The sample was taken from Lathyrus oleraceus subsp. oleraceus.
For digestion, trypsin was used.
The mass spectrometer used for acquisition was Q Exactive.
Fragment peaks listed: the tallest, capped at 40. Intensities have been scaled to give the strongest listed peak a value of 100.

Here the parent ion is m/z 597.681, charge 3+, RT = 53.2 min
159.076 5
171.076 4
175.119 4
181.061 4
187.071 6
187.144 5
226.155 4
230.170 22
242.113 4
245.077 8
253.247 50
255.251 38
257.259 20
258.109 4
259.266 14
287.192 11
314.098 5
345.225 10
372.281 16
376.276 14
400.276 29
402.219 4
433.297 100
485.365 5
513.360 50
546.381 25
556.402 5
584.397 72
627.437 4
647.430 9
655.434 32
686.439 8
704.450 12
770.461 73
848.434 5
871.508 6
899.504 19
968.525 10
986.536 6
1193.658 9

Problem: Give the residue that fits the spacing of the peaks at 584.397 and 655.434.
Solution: Spacing 71.037 -> alanine (A), residue mass 71.037.

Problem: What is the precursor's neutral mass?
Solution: Evaluating 3 × (m/z − 1.00728) gives 1790.021 Da.

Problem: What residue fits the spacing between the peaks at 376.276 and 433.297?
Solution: Gap of 57.021 observed, consistent with residue mass 57.021 for glycine (G).

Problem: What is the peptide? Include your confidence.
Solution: [+229.1629]-GILAADESTGTIGK[+229.1629]
Posterior probability: 99%

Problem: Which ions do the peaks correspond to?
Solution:
| m/z | ion |
|---|---|
| 159.076 | internal-TG |
| 187.071 | internal-AD |
| 230.170 | whole tag |
| 245.077 | internal-DE |
| 258.109 | internal-AAD |
| 287.192 | b1 |
| 372.281 | a2 |
| 376.276 | y1 |
| 400.276 | b2 |
| 433.297 | y2 |
| 485.365 | a3 |
| 513.360 | b3 |
| 546.381 | y3 |
| 556.402 | a4 |
| 584.397 | b4 |
| 627.437 | a5 |
| 647.430 | y4 |
| 655.434 | b5 |
| 686.439 | y5-H2O |
| 704.450 | y5 |
| 770.461 | b6 |
| 871.508 | a7 |
| 899.504 | b7 |
| 968.525 | b8-H2O |
| 986.536 | b8 |

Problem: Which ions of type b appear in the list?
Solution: b1, b2, b3, b4, b5, b6, b7 and b8.

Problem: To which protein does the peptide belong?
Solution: Fructose-bisphosphate aldolase, cytoplasmic isozyme 1 (P46256, Pisum sativum), residues 25 to 38; number of other genes with the same peptide: 4.

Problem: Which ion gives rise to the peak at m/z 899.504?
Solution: m/z 899.504 is identified as b7, representing the first 7 residues (GILAADE), charge 1+.

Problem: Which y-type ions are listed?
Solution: y1, y2, y3, y4 and y5.